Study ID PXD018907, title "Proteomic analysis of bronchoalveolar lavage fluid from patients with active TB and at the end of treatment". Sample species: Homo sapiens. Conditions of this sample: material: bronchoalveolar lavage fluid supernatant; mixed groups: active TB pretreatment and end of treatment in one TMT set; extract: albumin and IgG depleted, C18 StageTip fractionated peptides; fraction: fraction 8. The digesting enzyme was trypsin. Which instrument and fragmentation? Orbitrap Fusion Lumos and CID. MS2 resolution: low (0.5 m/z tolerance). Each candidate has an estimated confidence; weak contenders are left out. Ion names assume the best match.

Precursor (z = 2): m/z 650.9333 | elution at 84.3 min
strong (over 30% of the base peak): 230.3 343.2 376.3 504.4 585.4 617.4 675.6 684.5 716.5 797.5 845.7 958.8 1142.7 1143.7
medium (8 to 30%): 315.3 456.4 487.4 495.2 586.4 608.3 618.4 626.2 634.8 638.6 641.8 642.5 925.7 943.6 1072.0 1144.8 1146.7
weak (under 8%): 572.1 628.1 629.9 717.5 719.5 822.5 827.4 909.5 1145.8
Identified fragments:
315.3,a1+
343.2,b1+
376.3,y1+
456.4,b2+
487.4,y2-NH3+
504.4,y2+
585.4,b3+
586.4,b3+ 13C
617.4,y3+
618.4,y3+ 13C
641.8,prec-H2O++
684.5,b4+
716.5,y4+
717.5,y4+ 13C
797.5,b5+
827.4,y5-H2O+
845.7,y5+
925.7,b6+
958.8,y6+
Candidate: [+229.1629]-ILEVLQK[+229.1629]
Probability: 35%
Could also be: [+229.1629]-IIEVLQK[+229.1629] 30%; [+229.1629]-ILEVIQK[+229.1629] 30%